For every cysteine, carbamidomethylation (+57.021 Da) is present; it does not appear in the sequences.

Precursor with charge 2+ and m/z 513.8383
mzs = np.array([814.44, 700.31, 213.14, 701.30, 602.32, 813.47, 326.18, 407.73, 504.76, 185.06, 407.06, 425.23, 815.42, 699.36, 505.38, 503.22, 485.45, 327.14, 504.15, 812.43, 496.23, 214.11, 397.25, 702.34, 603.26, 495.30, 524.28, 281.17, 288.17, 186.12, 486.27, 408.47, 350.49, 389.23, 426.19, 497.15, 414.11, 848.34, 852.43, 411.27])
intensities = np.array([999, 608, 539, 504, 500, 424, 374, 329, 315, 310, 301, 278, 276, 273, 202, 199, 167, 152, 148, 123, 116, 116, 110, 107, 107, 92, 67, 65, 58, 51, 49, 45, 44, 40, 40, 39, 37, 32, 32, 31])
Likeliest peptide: LVLVVNTLR, confident
Mods: none | Molecular formula: C47H87N13O12 | Error: +2.3 ppm | Intensity explained: 55% | Cleavages seen: 7 of 8 | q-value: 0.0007 | Precursor neutral mass: 1025.662 Da | Cleavage: one end was not made by the enzyme
Fragment assignments:
ion	m/z
a(2)	185.06
b(2)	213.14
y(2)	288.17
b(3)	326.18
y(3)	389.23
a(4)	397.25
y(7)^2	407.73
b(4)	425.23
b(4) iso1	426.19
y(4)	503.22
p-18^2	504.76
b(5)	524.28
y(5)	602.32
y(5) iso1	603.26
y(7)	814.44
y(7) iso1	815.42
b(8)	852.43

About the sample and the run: Tandem mass spectra were obtained on Orbitrap Fusion ETD by means of CID fragmentation. Expect fragment mass errors of up to 0.5 m/z. No biological sample was used; the peptides were synthesised.